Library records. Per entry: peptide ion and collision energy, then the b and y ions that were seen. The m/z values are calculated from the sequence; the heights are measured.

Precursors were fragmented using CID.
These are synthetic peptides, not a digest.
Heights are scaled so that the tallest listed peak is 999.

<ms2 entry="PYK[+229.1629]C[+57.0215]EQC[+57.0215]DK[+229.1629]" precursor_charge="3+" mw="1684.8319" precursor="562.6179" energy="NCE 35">
<Mz>246.155 261.123 309.694 326.170 376.276 389.710 390.200 454.231 491.303 518.260 534.736 598.276 618.381 651.333 655.789 713.365 778.412 779.392 794.897 907.455 908.435 1035.513 1068.465</Mz>
<RelativeIntensity>20 130 190 50 789 180 180 549 549 659 180 160 430 999 250 899 110 529 300 130 170 50 30</RelativeIntensity>
<ion>"y_2(2+)" "b_2" "b_3(2+)" "y_3(2+)" "y_1" "b_4(2+)" "y_4(2+)" "b_5(2+)" "y_2" "b_6(2+)" "y_6(2+)" "b_7(2+)" "b_3" "y_3" "b_8(2+)" "y_7(2+)" "b_4" "y_4" "y_8(2+)" "b_5" "y_5" "b_6" "y_6"</ion>
</ms2>

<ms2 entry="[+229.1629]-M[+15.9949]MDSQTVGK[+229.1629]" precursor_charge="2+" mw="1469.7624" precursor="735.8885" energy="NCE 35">
<Mz>376.276 433.297 623.273 633.413 848.504</Mz>
<RelativeIntensity>166 333 500 166 999</RelativeIntensity>
<ion>"y_1" "y_2" "b_3" "y_4" "y_6"</ion>
</ms2>

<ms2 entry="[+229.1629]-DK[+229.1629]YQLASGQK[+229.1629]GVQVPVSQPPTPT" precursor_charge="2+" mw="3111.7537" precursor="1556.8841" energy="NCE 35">
<Mz>512.271 702.455 865.518 923.483 925.023 932.548 968.539 982.083 993.577 1022.552 1046.112 1095.646 1106.661 1144.172 1150.610 1177.698 1193.707 1237.223 1249.679 1264.730 1301.252 1306.700 1321.752 1349.778 1384.789 1448.829 1449.810 1497.355 1663.958 1807.068 1849.038 1864.090 1936.070 1963.158</Mz>
<RelativeIntensity>250 20 30 210 20 20 50 70 60 20 370 480 80 40 10 100 260 110 10 30 999 20 20 90 90 320 50 20 20 70 30 30 40 120</RelativeIntensity>
<ion>"y_5" "b_2" "b_3" "y_9" "y_16(2+)" "b_11(2+)" "y_17(2+)" "b_12(2+)" "b_4" "y_10" "b_13(2+)" "b_14(2+)" "b_5" "b_15(2+)" "y_11" "b_6" "b_16(2+)" "b_17(2+)" "y_12" "b_7" "b_18(2+)" "y_13" "b_8" "b_19(2+)" "y_22(2+)" "b_21(2+)" "b_9" "b_22(2+)" "y_14" "b_10" "y_16" "b_11" "y_17" "b_12"</ion>
</ms2>

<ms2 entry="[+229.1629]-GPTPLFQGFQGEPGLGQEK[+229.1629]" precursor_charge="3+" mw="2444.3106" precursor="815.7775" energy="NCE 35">
<Mz>376.276 479.282 485.292 505.318 543.803 572.314 582.345 633.377 636.343 690.398 695.429 709.878 738.388 802.418 803.482 842.497 860.504 875.952 932.494 957.557 970.556 981.020 1027.577 1086.599 1143.621 1174.646 1271.679 1302.704 1359.726 1488.768</Mz>
<RelativeIntensity>110 999 190 100 30 90 30 70 30 330 130 20 90 30 80 150 50 20 10 879 230 20 90 40 140 130 20 70 20 300</RelativeIntensity>
<ion>"y_1" "y_7(2+)" "b_3" "y_2" "y_8(2+)" "y_9(2+)" "b_4" "y_3" "y_10(2+)" "y_4" "b_5" "y_11(2+)" "y_12(2+)" "y_13(2+)" "y_5" "b_6" "y_6" "y_14(2+)" "y_15(2+)" "y_7" "b_7" "y_16(2+)" "b_8" "y_8" "y_9" "b_9" "y_10" "b_10" "b_11" "b_12"</ion>
</ms2>

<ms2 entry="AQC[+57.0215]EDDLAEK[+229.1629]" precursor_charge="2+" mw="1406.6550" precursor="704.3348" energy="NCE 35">
<Mz>200.103 360.134 376.276 402.737 489.176 505.318 576.355 604.787 668.816 689.440 719.230 804.466 832.314 903.351 919.493 1032.394 1048.536 1208.567</Mz>
<RelativeIntensity>10 140 649 30 70 999 999 719 80 250 80 220 410 400 250 330 270 250</RelativeIntensity>
<ion>"b_2" "b_3" "y_1" "y_5(2+)" "b_4" "y_2" "y_3" "y_8(2+)" "y_9(2+)" "y_4" "b_6" "y_5" "b_7" "b_8" "y_6" "b_9" "y_7" "y_8"</ion>
</ms2>

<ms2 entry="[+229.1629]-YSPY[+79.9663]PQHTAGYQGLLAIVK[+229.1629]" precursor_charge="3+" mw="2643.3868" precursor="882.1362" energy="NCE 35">
<Mz>330.236 376.276 393.234 471.831 475.344 480.266 535.860 577.318 588.428 591.763 617.392 642.287 645.903 659.465 677.805 681.421 706.316 731.945 772.549 787.848 800.475 820.348 851.877 864.504 885.633 913.030 917.401 936.930 942.655 993.472 1028.990 1034.545 1045.459 1070.714 1083.072 1085.532 1126.588 1135.066 1182.518 1233.777 1283.566 1290.798 1354.603 1361.835 1411.625 1462.883 1574.688</Mz>
<RelativeIntensity>10 430 110 20 500 240 20 60 509 80 40 190 50 759 120 30 150 60 569 200 210 210 999 619 20 150 20 809 490 939 959 110 130 200 260 619 160 410 70 100 20 220 20 120 10 70 10</RelativeIntensity>
<ion>"y_4(2+)" "y_1" "b_1" "y_7(2+)" "y_2" "b_2" "y_8(2+)" "b_3" "y_3" "b_7(2+)" "y_9(2+)" "b_8(2+)" "y_10(2+)" "y_4" "b_9(2+)" "y_11(2+)" "b_10(2+)" "y_12(2+)" "y_5" "b_11(2+)" "y_13(2+)" "b_4" "b_12(2+)" "y_14(2+)" "y_6" "y_15(2+)" "b_5" "b_14(2+)" "y_7" "b_15(2+)" "b_16(2+)" "y_16(2+)" "b_6" "y_8" "y_17(2+)" "b_17(2+)" "y_18(2+)" "b_18(2+)" "b_7" "y_9" "b_8" "y_10" "b_9" "y_11" "b_10" "y_12" "b_11"</ion>
</ms2>

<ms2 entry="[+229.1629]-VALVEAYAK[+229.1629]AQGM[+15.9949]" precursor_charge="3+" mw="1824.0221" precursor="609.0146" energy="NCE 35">
<Mz>223.075 329.239 351.133 400.276 422.170 425.736 507.268 513.360 542.787 702.437 737.955 741.471 779.428 801.985 812.508 830.495 850.465 975.571</Mz>
<RelativeIntensity>70 10 50 40 120 30 50 30 50 699 500 60 70 999 80 200 30 10</RelativeIntensity>
<ion>"y_2" "b_1" "y_3" "b_2" "y_4" "y_6(2+)" "y_7(2+)" "b_3" "y_8(2+)" "b_9(2+)" "b_10(2+)" "b_5" "y_5" "b_11(2+)" "b_6" "b_12(2+)" "y_6" "b_7"</ion>
</ms2>

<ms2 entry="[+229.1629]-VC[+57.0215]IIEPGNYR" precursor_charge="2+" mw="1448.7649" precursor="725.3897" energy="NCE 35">
<Mz>329.239 338.182 489.269 602.353 606.299 715.437 735.342 844.480 848.426 961.510 998.554 1112.597 1121.541 1275.661</Mz>
<RelativeIntensity>120 20 120 160 999 190 50 919 150 80 20 60 280 50</RelativeIntensity>
<ion>"b_1" "y_2" "b_2" "b_3" "y_5" "b_4" "y_6" "b_5" "y_7" "y_8" "b_7" "b_8" "y_9" "b_9"</ion>
</ms2>

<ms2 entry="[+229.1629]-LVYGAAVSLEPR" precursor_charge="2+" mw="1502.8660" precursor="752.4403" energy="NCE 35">
<Mz>272.172 343.254 401.214 442.323 514.298 601.330 605.386 662.407 700.399 733.445 771.436 804.482 842.473 899.495 903.550 990.582 1062.558 1103.666 1161.626 1232.709 1329.762</Mz>
<RelativeIntensity>649 480 10 460 40 100 290 160 100 260 140 370 110 500 390 200 849 50 639 999 30</RelativeIntensity>
<ion>"y_2" "b_1" "y_3" "b_2" "y_4" "y_5" "b_3" "b_4" "y_6" "b_5" "y_7" "b_6" "y_8" "y_9" "b_7" "b_8" "y_10" "b_9" "y_11" "b_10" "b_11"</ion>
</ms2>